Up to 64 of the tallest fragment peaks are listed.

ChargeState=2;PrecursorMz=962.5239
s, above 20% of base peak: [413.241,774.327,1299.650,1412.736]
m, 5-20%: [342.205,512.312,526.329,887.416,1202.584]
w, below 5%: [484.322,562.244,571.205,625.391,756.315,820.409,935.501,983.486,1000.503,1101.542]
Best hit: AVIEVLPTTLIPDDNEGK, probability 0.99
Elemental formula: C85H142N20O30
Calculated monoisotopic mass: 1923.0201 Da
Precursor mass error: +6.8 ppm
Share of listed intensity explained: 97%
Bond coverage: 9 of 17
Neutral mass: 1923.033 Da
Peptide ends: one end was not made by the enzyme
Identified fragments:
| m/z | ion |
|---|---|
| 342.205 | internal-VIE |
| 413.241 | b4+ |
| 512.312 | b5+ |
| 526.329 | internal-PTTLI |
| 562.244 | y5+ |
| 571.205 | internal-PDDNE |
| 625.391 | b6+ |
| 756.315 | y7-H2O+ |
| 774.327 | y7+ |
| 887.416 | y8+ |
| 983.486 | y9-NH3+ |
| 1000.503 | y9+ |
| 1101.542 | y10+ |
| 1202.584 | y11+ |
| 1299.650 | y12+ |
| 1412.736 | y13+ |

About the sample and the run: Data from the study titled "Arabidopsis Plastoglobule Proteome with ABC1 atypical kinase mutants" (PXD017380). organism=Arabidopsis thaliana. Conditions of this sample: strain: Col-0; time: 2.5 weeks growth; medium: soil, 16 hour photoperiod. The peptides result from digestion with trypsin. The spectra were recorded on Q Exactive.